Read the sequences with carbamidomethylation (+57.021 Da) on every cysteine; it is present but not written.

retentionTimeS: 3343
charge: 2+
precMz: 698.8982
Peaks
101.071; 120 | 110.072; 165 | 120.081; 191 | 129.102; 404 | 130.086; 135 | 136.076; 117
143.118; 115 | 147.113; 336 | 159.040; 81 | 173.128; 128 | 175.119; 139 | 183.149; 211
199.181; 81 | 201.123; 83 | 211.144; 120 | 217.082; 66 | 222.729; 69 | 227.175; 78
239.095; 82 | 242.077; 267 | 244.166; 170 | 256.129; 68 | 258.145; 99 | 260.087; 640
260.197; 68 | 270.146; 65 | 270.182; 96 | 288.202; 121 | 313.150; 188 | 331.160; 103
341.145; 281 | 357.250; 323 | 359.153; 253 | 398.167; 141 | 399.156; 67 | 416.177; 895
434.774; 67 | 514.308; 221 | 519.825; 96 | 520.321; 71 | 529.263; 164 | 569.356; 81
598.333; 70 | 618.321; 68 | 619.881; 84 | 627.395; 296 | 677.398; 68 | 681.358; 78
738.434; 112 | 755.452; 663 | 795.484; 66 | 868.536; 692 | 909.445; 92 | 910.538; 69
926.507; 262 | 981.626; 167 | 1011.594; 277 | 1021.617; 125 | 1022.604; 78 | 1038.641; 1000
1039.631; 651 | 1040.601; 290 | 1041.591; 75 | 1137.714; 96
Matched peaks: {"147.11": "y1 +K", "244.17": "y2 +P", "514.31": "y4 +NR", "627.40": "y5 +L", "755.45": "y6 +Q", "868.54": "y7 +I", "434.77": "y7(2+)", "981.63": "y8 +L", "1038.64": "y9 +G", "519.83": "y9(2+)", "1137.71": "y10 +V", "569.36": "y10(2+)", "619.88": "y11(2+) +T", "159.04": "b1 +[Carbamyl]-N[Deamidated]", "260.09": "b2 +T", "359.15": "b3 +V", "416.18": "b4 +G", "529.26": "b5 +L", "129.10": "y1-H2O", "130.09": "y1-NH3", "738.43": "y6-NH3", "1021.62": "y9-NH3", "242.08": "b2-H2O", "341.15": "b3-H2O", "398.17": "b4-H2O", "399.16": "b4-NH3", "331.16": "a3", "173.13": "internal TV-CO", "199.18": "internal LI-CO", "201.12": "internal TV", "227.18": "internal LI", "258.15": "internal TVG", "270.18": "internal VGL", "101.07": "immonium Q"}
Suggested sequence: [Carbamyl]-N[Deamidated]TVGLIQLNRPK [99%]
Modifications: carbamylation on the N-terminus and deamidation on N1; Theoretical neutral mass: 1395.7834 Da; Explained intensity: 66%; Bonds covered: 10 of 11; Protein: Enoyl-CoA hydratase, mitochondrial (ECHS1, P30084); Residues: 45-56; Organism: Homo sapiens; Order not shown by the fragments: N9-R10

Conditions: Sample origin: Homo sapiens. Recorded for this sample: material: liver tissue; method: LC-MS/MS, Q Exactive HF. These are HCD spectra.